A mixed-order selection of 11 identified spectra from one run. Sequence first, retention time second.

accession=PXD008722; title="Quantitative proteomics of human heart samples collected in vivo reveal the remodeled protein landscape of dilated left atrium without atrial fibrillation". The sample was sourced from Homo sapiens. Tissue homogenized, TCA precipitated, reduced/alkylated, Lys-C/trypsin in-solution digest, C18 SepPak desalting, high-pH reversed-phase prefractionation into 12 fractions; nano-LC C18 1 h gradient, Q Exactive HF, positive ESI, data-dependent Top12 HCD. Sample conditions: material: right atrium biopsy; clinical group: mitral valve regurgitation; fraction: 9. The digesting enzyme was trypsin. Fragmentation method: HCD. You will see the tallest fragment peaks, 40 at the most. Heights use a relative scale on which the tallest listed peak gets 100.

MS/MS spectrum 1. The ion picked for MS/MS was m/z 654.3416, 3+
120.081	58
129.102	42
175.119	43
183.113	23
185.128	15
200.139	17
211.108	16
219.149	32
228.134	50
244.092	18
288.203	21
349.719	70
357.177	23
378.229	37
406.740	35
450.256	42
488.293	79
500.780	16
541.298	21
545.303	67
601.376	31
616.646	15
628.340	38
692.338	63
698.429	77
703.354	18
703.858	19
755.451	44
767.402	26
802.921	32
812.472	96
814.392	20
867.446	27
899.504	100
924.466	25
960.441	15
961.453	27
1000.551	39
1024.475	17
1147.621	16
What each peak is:
y_1 +R: 175.119
y_4 +GQK: 488.293
y_5 +L: 601.376
y_6 +P: 698.429
y_6^2+: 349.719
y_7 +G: 755.451
y_7^2+: 378.229
y_8 +G: 812.472
y_8^2+: 406.740
y_9 +S: 899.504
y_9^2+: 450.256
y_10 +T: 1000.551
y_10^2+: 500.780
y_11 +F: 1147.621
y_13^2+ +EE: 703.354
y_14^2+ +K: 767.402
y_15^2+ +A: 802.921
y_16^2+ +E: 867.446
y_17^2+ +N: 924.466
y_17^3+: 616.646
b_2 +LN: 228.134
b_3 +E: 357.177
b_7: 814.392
b_8 +F: 961.453
b_2-NH3: 211.108
a_2: 200.139
int(NE): 244.092
F immonium: 120.081
y_13^2+ iso1: 703.858
Rank 1: LNEAKEEFTSGGPLGQKR
Probability: 0.99
Recorded at 22.9 min

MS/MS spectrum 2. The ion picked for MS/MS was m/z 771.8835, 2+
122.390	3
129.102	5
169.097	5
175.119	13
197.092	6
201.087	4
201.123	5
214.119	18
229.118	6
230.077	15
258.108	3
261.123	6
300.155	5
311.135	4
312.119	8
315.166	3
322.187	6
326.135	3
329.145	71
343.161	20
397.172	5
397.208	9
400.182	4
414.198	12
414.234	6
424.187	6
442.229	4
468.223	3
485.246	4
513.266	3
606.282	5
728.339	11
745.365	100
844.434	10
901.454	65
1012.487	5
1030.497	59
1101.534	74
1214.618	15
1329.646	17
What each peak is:
y_1 +R: 175.119
y_2 +F: 322.187
y_3 +Y: 485.246
y_5 +PY: 745.365
y_6 +V: 844.434
y_7 +G: 901.454
y_8 +E: 1030.497
y_9 +A: 1101.534
y_10 +L: 1214.618
y_11 +D: 1329.646
b_2 +VN: 214.119
b_3 +D: 329.145
b_4 +L: 442.229
b_5 +A: 513.266
y_3-NH3: 468.223
y_5-NH3: 728.339
y_8-H2O: 1012.487
b_2-NH3: 197.092
b_3-H2O: 311.135
b_3-NH3: 312.119
a_4: 414.234
int(AE): 201.087
int(DL-CO): 201.123
int(DL): 229.118
int(ND): 230.077
int(AEG): 258.108
int(PY): 261.123
int(DLA): 300.155
int(NDL): 343.161
int(NDLA): 414.198
int(PYY): 424.187
Rank 1: VNDLAEGVPYYFR
Probability: 0.99
Recorded at 50.7 min

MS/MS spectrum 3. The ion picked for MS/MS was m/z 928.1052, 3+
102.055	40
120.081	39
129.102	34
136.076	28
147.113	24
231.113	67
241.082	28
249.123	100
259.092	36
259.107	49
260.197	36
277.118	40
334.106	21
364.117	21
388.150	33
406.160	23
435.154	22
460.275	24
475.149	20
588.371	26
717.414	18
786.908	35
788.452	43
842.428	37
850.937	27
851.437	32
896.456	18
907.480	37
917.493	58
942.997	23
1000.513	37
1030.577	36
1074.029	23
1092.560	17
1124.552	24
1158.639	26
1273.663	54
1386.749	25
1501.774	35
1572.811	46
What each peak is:
y_1 +K: 147.113
y_2 +L: 260.197
y_4 +AE: 460.275
y_5 +K: 588.371
y_6 +E: 717.414
y_7 +A: 788.452
y_8 +E: 917.493
y_9 +L: 1030.577
y_10 +Q: 1158.639
y_11 +D: 1273.663
y_12 +I: 1386.749
y_13 +D: 1501.774
y_14 +A: 1572.811
y_14^2+: 786.908
y_15^2+ +Q: 850.937
y_16^2+ +L: 907.480
y_17^2+ +A: 942.997
y_18^2+ +D: 1000.513
y_19^2+ +M[Oxidation]: 1074.029
y_20^2+ +T: 1124.552
b_2 +EF: 277.118
b_3 +E: 406.160
y_1-H2O: 129.102
y_15-NH3^2+: 842.428
y_20-CH4SO^2+: 1092.560
b_2-H2O: 259.107
b_3-H2O: 388.150
a_1: 102.055
a_2: 249.123
int(EE-H2O): 241.082
int(EE): 259.092
int(M[Oxidation]DA): 334.106
int(TM[Oxidation]D): 364.117
int(TM[Oxidation]DA): 435.154
F immonium: 120.081
y_15^2+ iso1: 851.437
Rank 1: EFEETM[Oxidation]DALQADIDQLEAEKAELK
Probability: 0.99
Recorded at 54.0 min

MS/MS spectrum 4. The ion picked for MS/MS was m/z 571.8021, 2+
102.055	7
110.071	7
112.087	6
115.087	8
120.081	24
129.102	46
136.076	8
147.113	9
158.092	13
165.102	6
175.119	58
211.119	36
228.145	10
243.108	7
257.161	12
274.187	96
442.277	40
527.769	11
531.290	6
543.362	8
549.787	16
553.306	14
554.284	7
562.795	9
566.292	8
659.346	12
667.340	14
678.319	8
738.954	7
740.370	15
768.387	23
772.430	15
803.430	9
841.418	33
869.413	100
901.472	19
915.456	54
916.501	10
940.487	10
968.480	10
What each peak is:
y_1 +R: 175.119
y_2 +V: 274.187
y_4 +YE: 566.292
y_5 +T: 667.340
y_6 +T: 768.387
y_7 +F: 915.456
b_2 +AR: 228.145
b_6: 740.370
b_7 +E: 869.413
b_8 +V: 968.480
y_1-NH3: 158.092
y_2-NH3: 257.161
y_8-NH3^2+: 527.769
b_2-NH3: 211.119
a_7: 841.418
a_8: 940.487
precursor-H2O^2+: 562.795
E immonium: 102.055
R-NH3 immonium: 112.087
F immonium: 120.081
Y immonium: 136.076
Rank 1: ARFTTYEVR
Probability: 0.99
Recorded at 18.0 min

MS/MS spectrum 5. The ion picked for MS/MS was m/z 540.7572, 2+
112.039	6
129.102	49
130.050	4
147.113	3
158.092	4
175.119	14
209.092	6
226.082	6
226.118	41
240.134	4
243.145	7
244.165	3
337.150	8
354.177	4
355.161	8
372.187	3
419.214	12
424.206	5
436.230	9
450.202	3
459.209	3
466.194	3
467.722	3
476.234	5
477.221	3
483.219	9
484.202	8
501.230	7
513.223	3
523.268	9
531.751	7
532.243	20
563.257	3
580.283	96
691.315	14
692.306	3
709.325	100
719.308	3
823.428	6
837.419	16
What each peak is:
y_1 +R: 175.119
y_4 +GGF: 436.230
y_6 +GS: 580.283
y_7 +E: 709.325
y_8 +K: 837.419
y_8^2+: 419.214
y_9^2+ +N: 476.234
b_1 +[Acetyl]-S: 130.050
b_3 +NK: 372.187
b_4 +E: 501.230
y_1-NH3: 158.092
y_6-NH3: 563.257
y_7-H2O: 691.315
y_9-NH3^2+: 467.722
b_2-H2O: 226.082
b_3-H2O: 354.177
b_4-H2O: 483.219
b_4-NH3: 484.202
precursor-H2O^2+: 531.751
precursor-NH3^2+: 532.243
int(NK): 243.145
Rank 1: [Acetyl]-SNKEGSGGFR
Probability: 0.99
Recorded at 9.5 min

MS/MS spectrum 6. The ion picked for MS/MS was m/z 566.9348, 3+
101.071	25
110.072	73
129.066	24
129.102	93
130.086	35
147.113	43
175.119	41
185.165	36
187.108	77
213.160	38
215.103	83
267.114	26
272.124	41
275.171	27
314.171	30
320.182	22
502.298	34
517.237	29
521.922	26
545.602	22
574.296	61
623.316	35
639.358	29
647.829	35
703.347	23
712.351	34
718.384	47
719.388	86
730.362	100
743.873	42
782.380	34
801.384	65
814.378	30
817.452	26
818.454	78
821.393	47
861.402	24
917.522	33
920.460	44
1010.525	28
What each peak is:
y_1 +K: 147.113
y_3 +GA: 275.171
y_5 +NL: 502.298
y_6 +H: 639.358
y_6^2+: 320.182
y_9 +EEL: 1010.525
y_10^2+ +H: 574.296
y_11^2+ +F: 647.829
y_12^2+ +E: 712.351
y_14^2+ +GM[Oxidation]: 814.378
b_2 +AG: 129.066
y_1-H2O: 129.102
y_1-NH3: 130.086
y_12-H2O^2+: 703.347
y_14-CH4SO^2+: 782.380
a_2: 101.071
precursor-CH4SO^3+: 545.602
H immonium: 110.072
Rank 1: AGM[Oxidation]EFHEELHNLGAK
Probability: 0.99
Recorded at 23.8 min

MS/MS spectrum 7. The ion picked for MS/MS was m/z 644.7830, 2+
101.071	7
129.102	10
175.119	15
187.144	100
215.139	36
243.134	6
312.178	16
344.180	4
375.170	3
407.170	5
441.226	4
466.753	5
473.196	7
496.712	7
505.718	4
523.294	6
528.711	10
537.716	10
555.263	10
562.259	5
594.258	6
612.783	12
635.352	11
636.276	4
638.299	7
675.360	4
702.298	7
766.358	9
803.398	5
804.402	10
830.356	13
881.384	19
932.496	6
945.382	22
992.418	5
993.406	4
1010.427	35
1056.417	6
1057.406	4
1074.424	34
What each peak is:
y_1 +R: 175.119
y_2 +H: 312.178
y_4 +NE: 555.263
y_5 +M[Oxidation]: 702.298
y_6 +Q: 830.356
y_7 +D: 945.382
y_7^2+: 473.196
y_8 +E: 1074.424
y_8^2+: 537.716
y_9^2+ +L: 594.258
b_2 +TL: 215.139
b_3 +E: 344.180
y_5-CH4SO: 638.299
y_6-CH4SO: 766.358
y_6-NH3^2+: 407.170
y_7-CH4SO: 881.384
y_8-CH4SO: 1010.427
y_8-H2O: 1056.417
y_8-NH3: 1057.406
y_8-CH4SO^2+: 505.718
y_8-H2O^2+: 528.711
y_9-CH4SO^2+: 562.259
a_2: 187.144
precursor-CH4SO^2+: 612.783
int(LE): 243.134
Q immonium: 101.071
Rank 1: TLEDQM[Oxidation]NEHR
Probability: 0.99
Recorded at 6.9 min

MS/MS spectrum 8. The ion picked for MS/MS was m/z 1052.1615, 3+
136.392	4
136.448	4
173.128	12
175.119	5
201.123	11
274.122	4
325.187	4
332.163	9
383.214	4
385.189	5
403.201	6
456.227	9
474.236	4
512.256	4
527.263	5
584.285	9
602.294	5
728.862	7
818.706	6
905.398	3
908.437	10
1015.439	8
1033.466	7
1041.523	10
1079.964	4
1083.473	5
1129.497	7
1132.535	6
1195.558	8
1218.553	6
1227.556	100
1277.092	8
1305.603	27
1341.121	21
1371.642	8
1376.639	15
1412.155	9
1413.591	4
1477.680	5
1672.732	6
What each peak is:
y_1 +R: 175.119
y_3 +HA: 383.214
y_4 +E: 512.256
y_8: 1041.523
y_11 +QSD: 1371.642
y_14 +GED: 1672.732
y_15^2+ +H: 905.398
y_17^2+ +GY: 1015.439
y_18^2+ +E: 1079.964
y_19^2+ +V: 1129.497
y_21^2+ +PV: 1227.556
y_22^2+ +V: 1277.092
y_23^2+ +G: 1305.603
y_24^2+ +A: 1341.121
y_25^2+ +A: 1376.639
y_26^2+ +A: 1412.155
y_27^2+ +M: 1477.680
b_2 +SI: 201.123
b_3 +M: 332.163
b_4 +A: 403.201
b_5 +A: 474.236
b_7 +AG: 602.294
y_21-H2O^2+: 1218.553
b_4-H2O: 385.189
b_5-H2O: 456.227
b_6-H2O: 527.263
b_7-H2O: 584.285
a_2: 173.128
int(C[Carbamidomethyl]L): 274.122
int(AGVP): 325.187
Rank 1: SIMAAAGVPVVEGYHGEDQSDQC[Carbamidomethyl]LKEHAR
Probability: 0.99
Recorded at 35.3 min

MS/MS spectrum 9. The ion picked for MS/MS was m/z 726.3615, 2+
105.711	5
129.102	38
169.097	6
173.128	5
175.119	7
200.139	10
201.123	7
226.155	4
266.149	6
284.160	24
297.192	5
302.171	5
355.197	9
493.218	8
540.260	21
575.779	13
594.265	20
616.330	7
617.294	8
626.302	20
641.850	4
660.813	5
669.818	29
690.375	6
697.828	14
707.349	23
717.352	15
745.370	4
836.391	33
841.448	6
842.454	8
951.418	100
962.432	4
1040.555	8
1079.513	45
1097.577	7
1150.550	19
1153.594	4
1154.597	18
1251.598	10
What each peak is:
y_1 +R: 175.119
y_4 +C[Carbamidomethyl]SA: 493.218
y_5 +T: 594.265
y_6 +L: 707.349
y_7 +E: 836.391
y_8 +D: 951.418
y_9 +K: 1079.513
y_9^2+: 540.260
y_10 +A: 1150.550
y_10^2+: 575.779
y_11 +T: 1251.598
y_11^2+: 626.302
y_12^2+ +S: 669.818
b_2 +LS: 201.123
b_3 +T: 302.171
b_6 +AKD: 616.330
b_7 +E: 745.370
y_11-H2O^2+: 617.294
y_12-H2O^2+: 660.813
b_3-H2O: 284.160
b_4-H2O: 355.197
a_2: 173.128
precursor-H2O^2+: 717.352
int(AK): 200.139
Rank 1: LSTAKDELTC[Carbamidomethyl]SAR
Probability: 0.99
Recorded at 16.0 min

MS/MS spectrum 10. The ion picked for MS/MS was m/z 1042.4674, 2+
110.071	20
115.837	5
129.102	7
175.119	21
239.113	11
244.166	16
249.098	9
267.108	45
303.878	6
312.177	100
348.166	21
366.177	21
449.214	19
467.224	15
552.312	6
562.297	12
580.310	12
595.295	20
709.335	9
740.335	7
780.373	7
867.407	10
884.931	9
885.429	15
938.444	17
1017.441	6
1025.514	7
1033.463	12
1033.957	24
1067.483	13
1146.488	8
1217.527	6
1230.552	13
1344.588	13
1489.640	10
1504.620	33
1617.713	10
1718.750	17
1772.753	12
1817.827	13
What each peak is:
y_1 +R: 175.119
y_2 +H: 312.177
y_5 +PAD: 595.295
y_6 +N: 709.335
y_7 +A: 780.373
y_8 +S: 867.407
y_9 +A: 938.444
y_10 +E: 1067.483
y_11 +Y: 1230.552
y_12 +N: 1344.588
y_13 +C[Carbamidomethyl]: 1504.620
y_14 +I: 1617.713
y_15 +T: 1718.750
y_16 +V: 1817.827
b_2 +HE: 267.108
b_3 +V: 366.177
b_4 +T: 467.224
b_5 +I: 580.310
b_6 +C[Carbamidomethyl]: 740.335
b_8 +NY: 1017.441
b_9 +E: 1146.488
b_10 +A: 1217.527
b_13 +SAN: 1489.640
b_16 +PAD: 1772.753
b_2-H2O: 249.098
b_3-H2O: 348.166
b_4-H2O: 449.214
b_5-H2O: 562.297
a_2: 239.113
a_5: 552.312
precursor-H2O^2+: 1033.463
precursor-NH3^2+: 1033.957
H immonium: 110.071
Rank 1: HEVTIC[Carbamidomethyl]NYEASANPADHR
Probability: 0.99
Recorded at 23.6 min

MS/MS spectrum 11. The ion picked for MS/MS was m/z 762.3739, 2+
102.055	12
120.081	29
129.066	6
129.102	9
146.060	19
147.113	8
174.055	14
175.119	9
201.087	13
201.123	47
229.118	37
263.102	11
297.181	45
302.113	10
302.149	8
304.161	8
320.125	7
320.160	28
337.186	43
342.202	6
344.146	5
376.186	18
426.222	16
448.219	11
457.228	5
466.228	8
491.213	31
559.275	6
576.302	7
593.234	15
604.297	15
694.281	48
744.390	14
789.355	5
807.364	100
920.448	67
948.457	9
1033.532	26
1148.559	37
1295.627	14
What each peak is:
y_1 +R: 175.119
y_2 +E: 304.161
y_4 +C[Carbamidomethyl]E: 593.234
y_5 +T: 694.281
y_6 +L: 807.364
y_7 +I: 920.448
y_8 +L: 1033.532
y_9 +D: 1148.559
y_10 +F: 1295.627
b_2 +DL: 229.118
b_3 +F: 376.186
b_4 +D: 491.213
b_5 +L: 604.297
y_6-H2O: 789.355
a_2: 201.123
a_5: 576.302
int(FD): 263.102
int(DLI): 342.202
E immonium: 102.055
F immonium: 120.081
Rank 1: DLFDLILTC[Carbamidomethyl]EER
Probability: 0.99
Recorded at 57.3 min